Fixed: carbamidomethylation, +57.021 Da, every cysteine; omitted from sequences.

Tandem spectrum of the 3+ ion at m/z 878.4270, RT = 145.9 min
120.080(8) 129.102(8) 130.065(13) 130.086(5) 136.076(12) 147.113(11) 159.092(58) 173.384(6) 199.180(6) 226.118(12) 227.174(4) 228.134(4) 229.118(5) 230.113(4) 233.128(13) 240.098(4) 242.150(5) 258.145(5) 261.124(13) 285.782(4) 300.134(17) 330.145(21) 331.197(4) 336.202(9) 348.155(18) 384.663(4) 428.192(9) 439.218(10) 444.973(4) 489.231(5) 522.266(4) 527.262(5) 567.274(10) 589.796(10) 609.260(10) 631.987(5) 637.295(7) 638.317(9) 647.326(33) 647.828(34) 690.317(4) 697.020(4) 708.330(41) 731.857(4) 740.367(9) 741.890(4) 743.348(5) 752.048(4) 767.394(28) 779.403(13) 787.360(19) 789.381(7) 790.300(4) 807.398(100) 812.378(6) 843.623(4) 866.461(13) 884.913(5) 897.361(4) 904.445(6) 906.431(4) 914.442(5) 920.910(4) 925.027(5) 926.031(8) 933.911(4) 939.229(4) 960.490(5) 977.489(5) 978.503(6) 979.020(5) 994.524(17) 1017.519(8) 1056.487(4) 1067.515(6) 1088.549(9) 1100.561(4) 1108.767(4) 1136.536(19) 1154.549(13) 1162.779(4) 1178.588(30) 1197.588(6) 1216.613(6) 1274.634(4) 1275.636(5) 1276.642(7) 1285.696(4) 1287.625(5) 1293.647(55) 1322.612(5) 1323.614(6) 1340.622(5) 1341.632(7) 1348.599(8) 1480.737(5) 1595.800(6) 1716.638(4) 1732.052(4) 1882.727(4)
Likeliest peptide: VVHGEDAVPYSWPW[+15.9949]QVSLQYEK (likely); or VVHGEDAVPYSWP[+15.9949]WQVSLQYEK (long shot)
The fragments leave the site open.
Neutral mass: 2632.259 Da
Annotated peaks (first sequence): 129.102 is y1-H2O; 130.086 is y1-NH3; 136.076 is immonium Y; 147.113 is y1; 159.092 is immonium W; 228.134 is internal QV; 233.128 is internal PY-CO; 242.150 is internal LQ; 258.145 is y2-H2O; 261.124 is internal PY; 300.134 is internal PW[+15.9949]; 330.145 is internal PYS-H2O; 336.202 is b3; 348.155 is internal PYS; 428.192 is internal PW[+15.9949]Q; 439.218 is y3; 522.266 is b5; 527.262 is internal PW[+15.9949]QV; 567.274 is y4; 589.796 is y9-H2O²⁺; 637.295 is b6; 638.317 is y10-H2O²⁺; 647.326 is y10²⁺; 647.828 is y10²⁺ iso1; 690.317 is b7-H2O; 708.330 is b7; 731.857 is y11-NH3²⁺; 740.367 is y11²⁺; 767.394 is y6; 779.403 is a8; 789.381 is b8-H2O; 807.398 is b8; 812.378 is y20³⁺; 866.461 is y7; 904.445 is b9; 977.489 is y8-NH3; 994.524 is y8; 1067.515 is b10; 1136.536 is b11-H2O; 1154.549 is b11; 1178.588 is y9-H2O; 1275.636 is y10-H2O; 1276.642 is y10-H2O iso1; 1293.647 is y10; 1322.612 is b12-H2O; 1323.614 is b12-H2O iso1; 1340.622 is b12; 1341.632 is b12 iso1

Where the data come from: Experimental condition: organism: human gut microbiota; material: fecal microbes (stool). Digestion was done with trypsin. Measured on Orbitrap Fusion (HCD).